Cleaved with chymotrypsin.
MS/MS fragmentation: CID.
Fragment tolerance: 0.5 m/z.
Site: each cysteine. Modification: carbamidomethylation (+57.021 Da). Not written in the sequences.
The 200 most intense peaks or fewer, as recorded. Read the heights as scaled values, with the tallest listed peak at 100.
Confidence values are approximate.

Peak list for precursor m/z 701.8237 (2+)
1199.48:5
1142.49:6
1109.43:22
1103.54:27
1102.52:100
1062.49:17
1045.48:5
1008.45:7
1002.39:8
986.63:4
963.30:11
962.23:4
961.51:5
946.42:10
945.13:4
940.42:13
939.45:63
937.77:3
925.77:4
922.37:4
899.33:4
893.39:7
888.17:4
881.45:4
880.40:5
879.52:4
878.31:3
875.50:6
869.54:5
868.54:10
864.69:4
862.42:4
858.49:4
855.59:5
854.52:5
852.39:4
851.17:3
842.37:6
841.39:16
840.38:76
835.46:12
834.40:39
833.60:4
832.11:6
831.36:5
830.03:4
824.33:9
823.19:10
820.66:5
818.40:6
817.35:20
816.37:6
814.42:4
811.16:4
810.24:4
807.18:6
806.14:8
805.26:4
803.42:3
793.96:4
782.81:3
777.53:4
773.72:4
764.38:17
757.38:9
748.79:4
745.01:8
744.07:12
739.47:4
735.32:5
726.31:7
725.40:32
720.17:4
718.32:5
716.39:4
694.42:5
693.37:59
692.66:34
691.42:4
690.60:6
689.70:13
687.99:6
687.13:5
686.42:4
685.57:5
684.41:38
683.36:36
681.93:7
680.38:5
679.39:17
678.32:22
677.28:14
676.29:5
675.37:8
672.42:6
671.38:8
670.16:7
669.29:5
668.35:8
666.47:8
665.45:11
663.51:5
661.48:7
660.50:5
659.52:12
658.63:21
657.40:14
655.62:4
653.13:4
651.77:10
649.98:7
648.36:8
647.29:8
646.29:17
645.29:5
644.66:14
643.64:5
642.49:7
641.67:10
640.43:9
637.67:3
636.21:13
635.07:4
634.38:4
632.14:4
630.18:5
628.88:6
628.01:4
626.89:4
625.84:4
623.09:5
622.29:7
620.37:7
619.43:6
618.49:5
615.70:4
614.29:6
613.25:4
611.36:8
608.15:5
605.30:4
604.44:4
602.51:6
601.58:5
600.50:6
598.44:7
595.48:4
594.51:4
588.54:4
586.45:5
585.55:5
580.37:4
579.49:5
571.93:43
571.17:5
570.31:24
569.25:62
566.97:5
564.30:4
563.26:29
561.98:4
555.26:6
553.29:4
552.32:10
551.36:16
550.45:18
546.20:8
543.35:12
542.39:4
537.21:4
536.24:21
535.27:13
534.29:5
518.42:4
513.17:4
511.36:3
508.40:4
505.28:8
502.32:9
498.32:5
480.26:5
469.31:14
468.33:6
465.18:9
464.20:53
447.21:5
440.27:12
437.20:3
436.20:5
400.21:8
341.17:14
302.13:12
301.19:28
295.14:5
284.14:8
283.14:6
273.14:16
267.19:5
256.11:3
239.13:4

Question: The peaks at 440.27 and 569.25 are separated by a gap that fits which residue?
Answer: Observed difference: 128.98. Matching residue: glutamate (E). Residue mass: 129.04.

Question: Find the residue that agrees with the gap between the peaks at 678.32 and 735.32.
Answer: The two peaks differ by 57.00; this matches glycine (G), residue mass 57.02.

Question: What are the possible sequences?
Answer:
* NWYVDGVEVHNA	99%

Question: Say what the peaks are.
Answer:
| m/z | ion |
|---|---|
| 273.14 | a2 |
| 283.14 | b2-H2O |
| 284.14 | b2-NH3 |
| 301.19 | b2 |
| 341.17 | y3 |
| 436.20 | a3 |
| 440.27 | y4 |
| 447.21 | b3-NH3 |
| 464.20 | b3 |
| 465.18 | b3+i |
| 535.27 | a4 |
| 546.20 | b4-NH3 |
| 563.26 | b4 |
| 564.30 | b4+i |
| 569.25 | y5 |
| 570.31 | y5+i |
| 668.35 | y6 |
| 678.32 | b5 |
| 692.66 | precursor-H2O(2+) |
| 718.32 | b6-NH3 |
| 725.40 | y7 |
| 726.31 | y7+i |
| 735.32 | b6 |
| 816.37 | b7-H2O |
| 817.35 | b7-NH3 |
| 818.40 | b7-NH3+i |
| 834.40 | b7 |
| 835.46 | b7+i |
| 840.38 | y8 |
| 841.39 | y8+i |
| 939.45 | y9 |
| 940.42 | y9+i |
| 946.42 | b8-NH3 |
| 1045.48 | b9-NH3 |
| 1062.49 | b9 |
| 1102.52 | y10 |
| 1103.54 | y10+i |
| 1199.48 | b10 |

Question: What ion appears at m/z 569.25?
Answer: The ion y5 accounts for m/z 569.25: the last 5 residues (EVHNA), charge 1+.